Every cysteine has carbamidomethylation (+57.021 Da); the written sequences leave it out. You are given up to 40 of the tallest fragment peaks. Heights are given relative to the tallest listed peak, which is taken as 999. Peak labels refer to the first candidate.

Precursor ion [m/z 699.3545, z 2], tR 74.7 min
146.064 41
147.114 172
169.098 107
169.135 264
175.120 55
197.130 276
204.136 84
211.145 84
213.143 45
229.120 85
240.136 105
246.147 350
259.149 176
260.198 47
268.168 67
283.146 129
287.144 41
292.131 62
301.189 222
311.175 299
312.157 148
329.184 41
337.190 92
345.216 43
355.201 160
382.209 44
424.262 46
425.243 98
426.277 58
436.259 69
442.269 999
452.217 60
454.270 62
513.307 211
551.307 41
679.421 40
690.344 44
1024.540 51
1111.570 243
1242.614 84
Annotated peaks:
1111.570: y9
259.149: a2
147.114: y1
1242.614: y10
1024.540: y8
260.198: y2
690.344: precursor-H2O^2
287.144: b2
679.421: y5
Peptide call: [Acetyl]-IMSTEDKQYLK
Confidence: fairly high, 85%
Could also be: none
Modifications: acetylation on the N-terminus
Calculated mass: 1396.6908 Da
Cleavages seen: 6 of 10
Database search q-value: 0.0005
Precursor neutral mass: 1396.694 Da
Residues whose order the peaks leave open: T4-D6, K7-Y9

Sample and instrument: The sample derives from Bombyx mori. The sample: material: whole animal; time: egg, freshly laid (white); stage: egg. The proteins were cleaved with trypsin. For these measurements the instrument was Orbitrap Exploris 480 and fragmentation was done by HCD.